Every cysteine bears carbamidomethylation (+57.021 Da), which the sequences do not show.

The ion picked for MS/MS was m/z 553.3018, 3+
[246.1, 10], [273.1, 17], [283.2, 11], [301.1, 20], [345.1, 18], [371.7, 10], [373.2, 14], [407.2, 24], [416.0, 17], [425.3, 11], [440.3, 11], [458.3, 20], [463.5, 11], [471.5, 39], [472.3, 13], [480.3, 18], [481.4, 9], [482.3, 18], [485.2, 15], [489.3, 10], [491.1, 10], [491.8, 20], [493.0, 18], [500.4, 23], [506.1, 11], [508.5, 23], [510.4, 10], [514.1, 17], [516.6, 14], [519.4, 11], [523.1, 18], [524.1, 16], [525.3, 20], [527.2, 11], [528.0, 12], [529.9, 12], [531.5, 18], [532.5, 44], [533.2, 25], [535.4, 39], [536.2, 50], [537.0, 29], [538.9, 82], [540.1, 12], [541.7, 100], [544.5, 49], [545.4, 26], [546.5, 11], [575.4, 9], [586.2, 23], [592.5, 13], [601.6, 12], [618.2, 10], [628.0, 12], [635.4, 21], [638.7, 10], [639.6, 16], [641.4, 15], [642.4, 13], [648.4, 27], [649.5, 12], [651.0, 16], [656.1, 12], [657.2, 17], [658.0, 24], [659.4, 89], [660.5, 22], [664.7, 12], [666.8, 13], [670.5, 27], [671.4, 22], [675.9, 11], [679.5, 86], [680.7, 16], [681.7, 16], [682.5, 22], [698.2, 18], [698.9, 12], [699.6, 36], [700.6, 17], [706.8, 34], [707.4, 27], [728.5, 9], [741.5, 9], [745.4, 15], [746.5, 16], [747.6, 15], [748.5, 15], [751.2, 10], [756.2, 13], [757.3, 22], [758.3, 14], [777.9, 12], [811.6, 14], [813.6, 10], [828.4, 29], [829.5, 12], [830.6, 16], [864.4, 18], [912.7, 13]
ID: NWGLDIEK[Carbamyl]NSIVVK
Conf.: probable, 90%
Modified residues: carbamylation on K8
Elemental formula: C74H120N20O23
Monoisotopic mass: 1656.8835 Da
Precursor mass error: +0.0 ppm
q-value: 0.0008
Source protein: Ferredoxin--NADP reductase 2 (yumC, O05268)
Stretches of unproven order: N1-W2, L4-D5, N9-S10, I11-V12, V13-K14
Fragment matches:
| m/z | ion |
|---|---|
| 659.4 | y6 |
| 679.5 | y12^2 |
| 471.5 | b4 or y8-H2O^2 |
| 699.6 | b6 |
| 706.8 | b12^2 |
| 828.4 | b7 |
| 586.2 | b5 |
| 500.4 | b8^2 |
| 660.5 | y6 isotope |
| 301.1 | b2 |
| 458.3 | y4 |
| 480.3 | y8^2 |
| 700.6 | b6 isotope |
| 416.0 | y7^2 |
| 830.6 | y7 |
| 651.0 | y11^2 |
| 829.5 | b7 isotope |
| 246.1 | y2 |

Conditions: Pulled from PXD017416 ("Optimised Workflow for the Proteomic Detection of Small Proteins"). The biological source of the sample is Bacillus subtilis subsp. subtilis str. 168. Sample conditions: strain: 168 trp+; material: cells; extract: Lys-C digest; method: LTQ Orbitrap Elite, CID. MS/MS fragmentation: CID. Fragments were measured at unit resolution, so match them within 0.5 m/z.